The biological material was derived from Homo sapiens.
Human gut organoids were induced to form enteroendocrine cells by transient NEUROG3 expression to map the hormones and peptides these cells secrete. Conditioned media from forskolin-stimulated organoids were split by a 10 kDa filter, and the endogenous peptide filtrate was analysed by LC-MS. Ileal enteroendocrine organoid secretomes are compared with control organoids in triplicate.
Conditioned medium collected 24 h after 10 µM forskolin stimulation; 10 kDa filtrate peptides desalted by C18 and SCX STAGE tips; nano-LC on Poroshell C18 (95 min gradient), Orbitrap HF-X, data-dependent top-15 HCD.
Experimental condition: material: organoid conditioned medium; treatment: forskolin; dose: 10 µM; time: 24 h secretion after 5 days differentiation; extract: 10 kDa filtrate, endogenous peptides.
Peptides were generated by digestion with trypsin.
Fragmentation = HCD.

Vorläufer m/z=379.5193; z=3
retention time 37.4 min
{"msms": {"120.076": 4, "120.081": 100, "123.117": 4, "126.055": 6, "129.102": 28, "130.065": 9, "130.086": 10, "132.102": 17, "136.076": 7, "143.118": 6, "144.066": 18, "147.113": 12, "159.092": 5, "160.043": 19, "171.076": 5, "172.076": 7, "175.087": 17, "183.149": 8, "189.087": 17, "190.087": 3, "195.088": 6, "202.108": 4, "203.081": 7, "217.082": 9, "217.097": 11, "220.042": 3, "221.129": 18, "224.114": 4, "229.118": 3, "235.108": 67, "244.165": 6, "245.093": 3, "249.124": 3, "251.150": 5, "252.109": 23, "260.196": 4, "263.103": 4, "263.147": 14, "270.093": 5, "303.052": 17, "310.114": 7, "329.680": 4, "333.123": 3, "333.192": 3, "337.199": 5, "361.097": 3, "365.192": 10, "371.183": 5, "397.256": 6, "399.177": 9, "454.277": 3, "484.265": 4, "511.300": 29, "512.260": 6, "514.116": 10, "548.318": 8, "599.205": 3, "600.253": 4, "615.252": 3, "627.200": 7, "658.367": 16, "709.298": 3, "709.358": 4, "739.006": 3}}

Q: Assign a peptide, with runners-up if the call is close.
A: {"DFDTFGGHIK": 0.99}

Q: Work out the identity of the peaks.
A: 120.081: immonium F, 235.108: a2, 511.300: y5, 129.102: y1-H2O, 252.109: internal GGH, 658.367: y6, 147.113: y1, 365.192: internal GGHI, 130.086: y1-NH3, 399.177: internal FGGH, 397.256: y3, 263.103: b2, 260.196: y2, 245.093: b2-H2O, 454.277: y4